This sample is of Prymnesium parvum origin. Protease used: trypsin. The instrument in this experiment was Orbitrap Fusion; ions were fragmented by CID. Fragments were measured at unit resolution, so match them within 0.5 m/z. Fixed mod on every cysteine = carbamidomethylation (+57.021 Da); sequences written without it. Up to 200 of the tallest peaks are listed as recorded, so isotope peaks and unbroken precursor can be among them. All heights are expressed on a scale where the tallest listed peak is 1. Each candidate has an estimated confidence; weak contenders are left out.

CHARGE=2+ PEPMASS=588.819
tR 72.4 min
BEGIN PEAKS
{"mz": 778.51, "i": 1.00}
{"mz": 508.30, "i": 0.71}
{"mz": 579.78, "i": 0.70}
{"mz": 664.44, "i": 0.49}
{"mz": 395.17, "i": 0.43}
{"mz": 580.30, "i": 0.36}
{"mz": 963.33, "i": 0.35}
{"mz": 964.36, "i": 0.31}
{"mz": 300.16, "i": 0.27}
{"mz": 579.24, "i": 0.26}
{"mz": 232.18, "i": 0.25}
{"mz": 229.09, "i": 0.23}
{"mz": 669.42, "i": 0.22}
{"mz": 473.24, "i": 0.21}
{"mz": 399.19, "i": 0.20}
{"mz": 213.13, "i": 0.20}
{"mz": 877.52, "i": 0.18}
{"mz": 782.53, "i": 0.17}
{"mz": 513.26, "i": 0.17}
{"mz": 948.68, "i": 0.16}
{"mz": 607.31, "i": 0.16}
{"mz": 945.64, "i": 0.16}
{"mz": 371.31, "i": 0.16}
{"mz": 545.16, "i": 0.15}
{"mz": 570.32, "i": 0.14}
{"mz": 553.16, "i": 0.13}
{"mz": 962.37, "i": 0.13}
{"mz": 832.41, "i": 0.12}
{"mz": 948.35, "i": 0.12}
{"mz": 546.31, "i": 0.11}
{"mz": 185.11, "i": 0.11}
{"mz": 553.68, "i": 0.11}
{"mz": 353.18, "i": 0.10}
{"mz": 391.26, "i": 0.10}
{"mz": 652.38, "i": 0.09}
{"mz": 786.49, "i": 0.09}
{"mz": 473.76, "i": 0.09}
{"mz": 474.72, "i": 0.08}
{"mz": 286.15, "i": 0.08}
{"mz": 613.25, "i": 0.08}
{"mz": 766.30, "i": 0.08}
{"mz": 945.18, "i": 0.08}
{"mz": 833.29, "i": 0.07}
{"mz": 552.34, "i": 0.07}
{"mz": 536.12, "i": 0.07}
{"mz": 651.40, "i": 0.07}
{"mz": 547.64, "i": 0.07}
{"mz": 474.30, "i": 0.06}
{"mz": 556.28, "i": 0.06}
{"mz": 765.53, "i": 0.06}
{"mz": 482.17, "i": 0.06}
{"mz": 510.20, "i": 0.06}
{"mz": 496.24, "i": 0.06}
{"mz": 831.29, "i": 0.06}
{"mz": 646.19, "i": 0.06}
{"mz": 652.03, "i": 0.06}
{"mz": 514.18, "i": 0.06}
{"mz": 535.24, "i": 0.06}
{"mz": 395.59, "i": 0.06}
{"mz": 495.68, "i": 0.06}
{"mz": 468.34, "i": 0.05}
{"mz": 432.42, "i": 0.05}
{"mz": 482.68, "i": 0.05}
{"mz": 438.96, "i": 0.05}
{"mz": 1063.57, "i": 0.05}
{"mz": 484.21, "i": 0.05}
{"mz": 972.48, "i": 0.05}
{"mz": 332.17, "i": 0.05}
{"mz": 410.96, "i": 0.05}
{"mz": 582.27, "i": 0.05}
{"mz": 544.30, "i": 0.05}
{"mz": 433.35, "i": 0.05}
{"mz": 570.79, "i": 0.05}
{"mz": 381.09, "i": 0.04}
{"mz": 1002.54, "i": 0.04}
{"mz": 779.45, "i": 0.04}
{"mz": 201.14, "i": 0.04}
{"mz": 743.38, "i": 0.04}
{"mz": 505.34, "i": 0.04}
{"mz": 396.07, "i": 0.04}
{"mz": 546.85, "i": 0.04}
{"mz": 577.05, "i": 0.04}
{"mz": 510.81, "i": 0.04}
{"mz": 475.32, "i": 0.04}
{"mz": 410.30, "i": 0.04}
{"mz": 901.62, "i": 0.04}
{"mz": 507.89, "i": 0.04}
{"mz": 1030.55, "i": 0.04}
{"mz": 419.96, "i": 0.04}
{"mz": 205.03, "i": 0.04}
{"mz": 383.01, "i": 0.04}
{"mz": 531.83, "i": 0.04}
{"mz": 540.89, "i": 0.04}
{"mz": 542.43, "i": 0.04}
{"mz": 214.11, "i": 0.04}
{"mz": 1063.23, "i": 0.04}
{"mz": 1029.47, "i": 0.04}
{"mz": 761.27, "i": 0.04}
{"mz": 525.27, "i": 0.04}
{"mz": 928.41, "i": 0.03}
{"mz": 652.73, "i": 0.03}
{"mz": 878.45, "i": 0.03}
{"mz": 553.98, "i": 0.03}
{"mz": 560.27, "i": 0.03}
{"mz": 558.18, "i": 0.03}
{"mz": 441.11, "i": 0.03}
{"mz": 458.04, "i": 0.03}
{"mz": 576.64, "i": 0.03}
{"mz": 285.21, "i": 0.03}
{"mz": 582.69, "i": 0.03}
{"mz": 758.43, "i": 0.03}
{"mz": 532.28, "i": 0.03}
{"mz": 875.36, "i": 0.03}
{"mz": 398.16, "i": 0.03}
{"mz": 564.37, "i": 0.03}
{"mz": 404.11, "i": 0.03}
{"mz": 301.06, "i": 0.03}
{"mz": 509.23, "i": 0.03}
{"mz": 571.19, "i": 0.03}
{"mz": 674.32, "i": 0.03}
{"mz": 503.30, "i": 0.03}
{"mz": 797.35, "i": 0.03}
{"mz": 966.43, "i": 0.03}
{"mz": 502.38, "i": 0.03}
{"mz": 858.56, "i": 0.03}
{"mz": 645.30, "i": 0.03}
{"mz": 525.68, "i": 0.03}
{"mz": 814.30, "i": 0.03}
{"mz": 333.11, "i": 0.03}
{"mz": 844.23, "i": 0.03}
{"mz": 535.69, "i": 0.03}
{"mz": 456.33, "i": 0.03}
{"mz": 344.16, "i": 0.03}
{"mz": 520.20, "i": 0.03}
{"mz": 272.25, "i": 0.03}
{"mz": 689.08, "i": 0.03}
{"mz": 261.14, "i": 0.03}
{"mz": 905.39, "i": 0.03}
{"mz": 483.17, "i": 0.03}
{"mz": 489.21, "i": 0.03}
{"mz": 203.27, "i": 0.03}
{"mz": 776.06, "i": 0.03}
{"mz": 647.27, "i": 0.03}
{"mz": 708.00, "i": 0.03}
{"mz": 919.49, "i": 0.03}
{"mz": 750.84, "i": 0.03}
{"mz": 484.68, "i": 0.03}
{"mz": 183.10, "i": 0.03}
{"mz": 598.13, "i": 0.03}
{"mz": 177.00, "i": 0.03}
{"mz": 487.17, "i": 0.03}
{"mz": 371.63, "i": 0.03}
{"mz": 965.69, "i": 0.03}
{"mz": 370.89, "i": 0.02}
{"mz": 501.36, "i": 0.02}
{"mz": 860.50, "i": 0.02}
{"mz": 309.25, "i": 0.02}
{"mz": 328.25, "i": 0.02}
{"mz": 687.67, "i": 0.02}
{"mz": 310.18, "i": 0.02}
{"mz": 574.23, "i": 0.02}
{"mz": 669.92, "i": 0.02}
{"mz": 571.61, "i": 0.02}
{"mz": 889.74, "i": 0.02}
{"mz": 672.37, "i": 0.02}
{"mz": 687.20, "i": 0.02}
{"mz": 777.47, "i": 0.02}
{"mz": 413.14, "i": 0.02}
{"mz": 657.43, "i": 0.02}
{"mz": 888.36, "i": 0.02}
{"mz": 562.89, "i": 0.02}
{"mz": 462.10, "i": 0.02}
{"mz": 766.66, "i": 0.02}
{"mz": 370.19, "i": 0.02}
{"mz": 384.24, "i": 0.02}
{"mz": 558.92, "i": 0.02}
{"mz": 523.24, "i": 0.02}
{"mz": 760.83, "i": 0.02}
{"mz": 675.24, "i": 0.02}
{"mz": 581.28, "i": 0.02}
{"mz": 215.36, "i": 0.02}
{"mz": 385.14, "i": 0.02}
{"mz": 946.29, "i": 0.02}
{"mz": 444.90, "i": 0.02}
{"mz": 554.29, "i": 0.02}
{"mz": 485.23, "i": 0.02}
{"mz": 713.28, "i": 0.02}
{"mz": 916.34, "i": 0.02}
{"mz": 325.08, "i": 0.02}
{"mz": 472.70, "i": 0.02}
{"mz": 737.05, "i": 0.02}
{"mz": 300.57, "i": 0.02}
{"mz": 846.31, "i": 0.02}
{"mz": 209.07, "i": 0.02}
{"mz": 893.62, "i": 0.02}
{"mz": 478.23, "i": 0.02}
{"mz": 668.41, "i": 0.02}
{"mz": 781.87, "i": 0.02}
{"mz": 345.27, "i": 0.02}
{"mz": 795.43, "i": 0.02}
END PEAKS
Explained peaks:
ion	m/z
a2	201.14
b2	229.09
y2	232.18
b3	300.16
a4	371.31
y3	395.17
b4	399.19
y4	508.30
y4 M+1	509.23
b5	513.26
b5 M+1	514.18
b6-H2O	552.34
b6	570.32
p-H2O²⁺	579.78
y5	607.31
b7-H2O	651.40
b7-NH3	652.38
y6	664.44
b7	669.42
y7	778.51
y7 M+1	779.45
b8	782.53
y8	877.52
y8 M+1	878.45
b9	945.64
y9	948.68
b10	1002.54
y10	1063.57
Peptide: IDAVNGVLYGR
Chance of being right: 0.99
Calculated monoisotopic mass: 1175.6299 Da
Cleavages seen: 10 of 10
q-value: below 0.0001
Species: Prymnesium parvum